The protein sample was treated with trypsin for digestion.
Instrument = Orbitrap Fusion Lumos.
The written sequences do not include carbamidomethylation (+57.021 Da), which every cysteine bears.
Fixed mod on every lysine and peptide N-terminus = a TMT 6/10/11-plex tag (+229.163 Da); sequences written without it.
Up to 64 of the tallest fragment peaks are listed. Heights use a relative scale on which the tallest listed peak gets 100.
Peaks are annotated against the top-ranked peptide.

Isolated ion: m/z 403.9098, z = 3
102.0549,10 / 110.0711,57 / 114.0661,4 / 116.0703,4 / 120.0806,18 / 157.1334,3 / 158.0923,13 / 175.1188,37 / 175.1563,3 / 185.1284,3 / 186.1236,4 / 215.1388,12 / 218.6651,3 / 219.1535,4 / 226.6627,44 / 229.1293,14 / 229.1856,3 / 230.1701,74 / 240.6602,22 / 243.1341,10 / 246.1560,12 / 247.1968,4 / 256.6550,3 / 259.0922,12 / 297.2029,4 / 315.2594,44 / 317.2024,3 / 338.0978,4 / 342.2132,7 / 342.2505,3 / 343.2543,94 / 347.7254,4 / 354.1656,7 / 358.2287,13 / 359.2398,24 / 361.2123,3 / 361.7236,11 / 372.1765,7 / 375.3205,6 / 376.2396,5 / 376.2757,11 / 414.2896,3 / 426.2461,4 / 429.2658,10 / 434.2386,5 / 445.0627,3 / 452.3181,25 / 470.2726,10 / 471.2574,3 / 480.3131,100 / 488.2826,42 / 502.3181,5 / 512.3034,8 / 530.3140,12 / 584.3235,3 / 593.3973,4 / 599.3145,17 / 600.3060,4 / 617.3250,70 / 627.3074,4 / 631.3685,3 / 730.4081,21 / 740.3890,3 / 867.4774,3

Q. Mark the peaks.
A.
y1 +R: 175.1188
y2 +A: 246.1560
y3 +L: 359.2398
y4 +E: 488.2826
y5 +E: 617.3250
y6 +L: 730.4081
y7++ +H: 434.2386
b1 +I: 343.2543
b2 +H: 480.3131
b2++: 240.6602
b3 +L: 593.3973
b3++: 297.2029
b4++ +E: 361.7236
b5++ +E: 426.2461
y1-NH3: 158.0923
y2-NH3: 229.1293
y3-NH3: 342.2132
y4-H2O: 470.2726
y4-NH3: 471.2574
y5-H2O: 599.3145
a1: 315.2594
a2: 452.3181
internal-LA-CO: 157.1334
internal-LA: 185.1284
internal-LE-CO: 215.1388
internal-LE: 243.1341
internal-EE: 259.0922
internal-LEE-H2O: 354.1656
internal-LEE: 372.1765
immonium E: 102.0549
immonium H: 110.0711
tag ion: 230.1701

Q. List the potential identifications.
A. {"IHLEELAR": "secure"}